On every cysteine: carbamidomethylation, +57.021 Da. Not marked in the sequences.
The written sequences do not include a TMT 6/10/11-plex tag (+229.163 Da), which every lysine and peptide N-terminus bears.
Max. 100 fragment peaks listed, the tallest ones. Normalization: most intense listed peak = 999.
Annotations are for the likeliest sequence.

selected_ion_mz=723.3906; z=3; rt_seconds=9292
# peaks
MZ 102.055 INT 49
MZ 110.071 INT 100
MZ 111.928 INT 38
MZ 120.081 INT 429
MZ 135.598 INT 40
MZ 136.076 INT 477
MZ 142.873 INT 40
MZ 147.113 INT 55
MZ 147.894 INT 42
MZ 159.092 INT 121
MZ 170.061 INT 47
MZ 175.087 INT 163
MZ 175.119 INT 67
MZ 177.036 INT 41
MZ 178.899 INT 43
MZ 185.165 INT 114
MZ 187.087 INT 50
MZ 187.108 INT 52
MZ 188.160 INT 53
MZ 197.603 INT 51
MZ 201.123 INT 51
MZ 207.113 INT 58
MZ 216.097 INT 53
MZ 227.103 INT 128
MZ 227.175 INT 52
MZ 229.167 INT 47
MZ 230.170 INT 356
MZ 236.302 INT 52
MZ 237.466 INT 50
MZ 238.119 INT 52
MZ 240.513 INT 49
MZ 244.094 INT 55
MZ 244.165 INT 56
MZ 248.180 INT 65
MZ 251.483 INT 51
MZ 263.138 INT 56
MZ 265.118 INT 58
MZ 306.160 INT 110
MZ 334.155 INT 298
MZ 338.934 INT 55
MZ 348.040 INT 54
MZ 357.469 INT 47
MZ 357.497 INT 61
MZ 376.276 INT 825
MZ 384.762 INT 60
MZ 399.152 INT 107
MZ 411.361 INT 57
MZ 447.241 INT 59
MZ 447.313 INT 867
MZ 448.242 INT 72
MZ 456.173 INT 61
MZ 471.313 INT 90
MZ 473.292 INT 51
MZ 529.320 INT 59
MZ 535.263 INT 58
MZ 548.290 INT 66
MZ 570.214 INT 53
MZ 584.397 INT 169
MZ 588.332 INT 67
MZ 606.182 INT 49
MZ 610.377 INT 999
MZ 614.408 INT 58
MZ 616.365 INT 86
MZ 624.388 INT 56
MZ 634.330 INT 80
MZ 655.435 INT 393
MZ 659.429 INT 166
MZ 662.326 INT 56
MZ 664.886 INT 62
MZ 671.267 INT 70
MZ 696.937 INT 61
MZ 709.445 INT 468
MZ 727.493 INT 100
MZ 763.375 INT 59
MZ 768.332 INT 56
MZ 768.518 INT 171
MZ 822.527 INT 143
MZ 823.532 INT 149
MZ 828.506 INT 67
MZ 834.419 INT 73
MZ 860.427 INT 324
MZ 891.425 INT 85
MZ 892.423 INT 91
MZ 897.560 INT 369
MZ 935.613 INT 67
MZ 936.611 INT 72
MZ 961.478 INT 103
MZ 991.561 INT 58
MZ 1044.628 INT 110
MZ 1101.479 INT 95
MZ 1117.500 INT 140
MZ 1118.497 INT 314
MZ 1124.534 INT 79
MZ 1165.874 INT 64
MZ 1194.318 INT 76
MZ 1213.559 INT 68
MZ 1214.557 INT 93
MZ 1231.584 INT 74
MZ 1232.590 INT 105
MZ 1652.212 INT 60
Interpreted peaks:
- 175.119: y1
- 535.263: y4
- 634.330: y5
- 763.375: y6
- 860.427: y7
- 961.478: y8
- 1124.534: y9
- 471.313: b3
- 584.397: b4
- 655.435: b5
- 768.518: b6
- 897.560: b7
- 1044.628: b8
- 102.055: immonium E
- 120.081: immonium F
- 136.076: immonium Y
- 159.092: immonium W
- 230.170: cleaved tag
Leading candidate: AGLLALEFYTPEVSSWR (very high)
Mods: only the fixed ones
Precursor mass error: -0.8 ppm
Matched intensity: 28%
Cleavages seen: 12 of 16
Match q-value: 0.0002
Protein: Dipeptidyl aminopeptidase III (P3H1, A0ABI8ASH2)
Species: Felis catus
Precursor neutral mass: 2167.150 Da

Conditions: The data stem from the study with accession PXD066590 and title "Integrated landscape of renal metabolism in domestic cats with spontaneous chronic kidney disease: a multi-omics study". Organism(s): Felis catus. The proteins had been digested by trypsin. Acquired on Orbitrap Fusion Lumos.